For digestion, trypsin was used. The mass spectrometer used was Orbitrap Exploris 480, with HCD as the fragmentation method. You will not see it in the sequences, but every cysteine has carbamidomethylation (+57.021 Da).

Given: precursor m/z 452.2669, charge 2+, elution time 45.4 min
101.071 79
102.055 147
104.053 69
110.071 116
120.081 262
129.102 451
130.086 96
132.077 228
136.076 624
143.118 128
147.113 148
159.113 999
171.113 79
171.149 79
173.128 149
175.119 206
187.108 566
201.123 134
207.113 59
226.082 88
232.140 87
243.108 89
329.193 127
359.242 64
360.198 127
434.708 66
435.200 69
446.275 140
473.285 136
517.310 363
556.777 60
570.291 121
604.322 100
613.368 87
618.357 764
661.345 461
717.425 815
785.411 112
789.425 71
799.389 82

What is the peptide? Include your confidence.
SVVTASIAR (confidence 0.99)

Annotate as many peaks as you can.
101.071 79 unknown
102.055 147 unknown
104.053 69 unknown
110.071 116 unknown
120.081 262 unknown
129.102 451 unknown
130.086 96 unknown
132.077 228 unknown
136.076 624 unknown
143.118 128 unknown
147.113 148 unknown
159.113 999 a_2
171.113 79 unknown
171.149 79 unknown
173.128 149 internal VT-CO
175.119 206 y_1
187.108 566 b_2
201.123 134 internal VT
207.113 59 unknown
226.082 88 unknown
232.140 87 unknown
243.108 89 unknown
329.193 127 unknown
359.242 64 y_3
360.198 127 unknown
434.708 66 unknown
435.200 69 unknown
446.275 140 y_4
473.285 136 unknown
517.310 363 y_5
556.777 60 unknown
570.291 121 unknown
604.322 100 unknown
613.368 87 unknown
618.357 764 y_6
661.345 461 unknown
717.425 815 y_7
785.411 112 unknown
789.425 71 unknown
799.389 82 unknown

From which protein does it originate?
TonB dependent receptor (BILFYP9_03653, A0A6N2WSH9, Bacteroides intestinalis), residues 116 to 124 (not unique: other genes encoding it, 4).

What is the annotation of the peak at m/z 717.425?
The m/z 717.425 peak is y_7, meaning the last 7 residues (VTASIAR), charge 1+.